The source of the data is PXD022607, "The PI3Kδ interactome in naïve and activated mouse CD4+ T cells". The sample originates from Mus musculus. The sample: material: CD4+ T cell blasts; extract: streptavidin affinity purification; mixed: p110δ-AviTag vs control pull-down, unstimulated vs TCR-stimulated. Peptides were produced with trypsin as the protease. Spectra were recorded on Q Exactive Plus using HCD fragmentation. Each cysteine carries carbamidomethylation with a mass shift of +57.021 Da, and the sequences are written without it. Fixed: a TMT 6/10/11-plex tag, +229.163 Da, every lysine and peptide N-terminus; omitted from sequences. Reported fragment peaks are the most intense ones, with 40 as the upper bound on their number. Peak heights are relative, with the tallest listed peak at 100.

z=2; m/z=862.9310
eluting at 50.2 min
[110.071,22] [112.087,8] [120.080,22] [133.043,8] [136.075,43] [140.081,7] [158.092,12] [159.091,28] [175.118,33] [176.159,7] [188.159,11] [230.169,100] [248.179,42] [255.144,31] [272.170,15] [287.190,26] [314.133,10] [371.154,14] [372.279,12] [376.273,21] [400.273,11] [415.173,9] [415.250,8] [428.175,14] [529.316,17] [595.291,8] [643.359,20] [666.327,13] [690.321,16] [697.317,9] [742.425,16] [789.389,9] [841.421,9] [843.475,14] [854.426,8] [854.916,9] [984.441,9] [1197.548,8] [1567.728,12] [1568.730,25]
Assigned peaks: [(175.118, "y(1)"), (272.170, "y(2)"), (287.190, "b(1)"), (400.273, "b(2)"), (529.316, "b(3)"), (643.359, "b(4)"), (742.425, "b(5)"), (843.475, "b(6)"), (158.092, "y(1)-NH3"), (255.144, "y(2)-NH3"), (415.173, "y(3)-NH3"), (372.279, "a(2)"), (854.426, "parent-NH3^2+"), (112.087, "imm. R-NH3"), (133.043, "imm. C(cam)"), (136.075, "imm. Y"), (159.091, "imm. W"), (230.169, "whole tag")]
Match: GLENVTWYTCPR, very high
Modified residues: only the fixed ones | Elemental formula: C74[13C]4H118N19[15N]O22S | Calculated monoisotopic mass: 1723.8555 Da | Explained intensity: 57% | Cleavages seen: 8 of 11 | Order taken from the database: W7-C10